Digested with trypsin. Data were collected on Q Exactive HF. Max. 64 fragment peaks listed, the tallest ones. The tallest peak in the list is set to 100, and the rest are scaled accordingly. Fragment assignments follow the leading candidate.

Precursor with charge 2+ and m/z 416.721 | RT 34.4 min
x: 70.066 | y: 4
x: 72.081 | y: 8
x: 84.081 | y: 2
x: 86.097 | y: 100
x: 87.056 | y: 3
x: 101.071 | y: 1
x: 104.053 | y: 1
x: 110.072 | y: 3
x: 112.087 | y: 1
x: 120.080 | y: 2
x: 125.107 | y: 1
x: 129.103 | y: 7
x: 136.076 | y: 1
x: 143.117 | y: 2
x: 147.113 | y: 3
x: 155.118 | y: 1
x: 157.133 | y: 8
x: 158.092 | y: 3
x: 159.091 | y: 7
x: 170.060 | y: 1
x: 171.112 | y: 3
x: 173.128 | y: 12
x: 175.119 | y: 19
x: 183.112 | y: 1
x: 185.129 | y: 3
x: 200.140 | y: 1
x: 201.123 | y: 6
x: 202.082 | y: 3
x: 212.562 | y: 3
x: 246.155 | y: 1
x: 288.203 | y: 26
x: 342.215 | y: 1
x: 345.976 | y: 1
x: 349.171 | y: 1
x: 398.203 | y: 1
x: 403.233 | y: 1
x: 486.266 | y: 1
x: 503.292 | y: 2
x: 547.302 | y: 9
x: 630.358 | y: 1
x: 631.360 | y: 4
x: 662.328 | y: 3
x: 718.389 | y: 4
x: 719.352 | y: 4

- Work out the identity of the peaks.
  175.119 y1+, 246.155 y2+, 547.302 y5+, 662.328 y6+, 719.352 y7+, 171.112 b2+, 158.092 y1-NH3+, 342.215 y3-NH3+, 143.117 a2+, 157.133 internal-LA-CO, 185.129 internal-LA, 86.097 imm. L/I, 104.053 imm. M, 112.087 imm. R-NH3

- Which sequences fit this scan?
  LGDGMLAR
Confidence in the match: high, 98%
Could also be: none close

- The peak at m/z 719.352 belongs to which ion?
  m/z 719.352 is identified as y7+, representing the last 7 residues (GDGMLAR), charge 1+.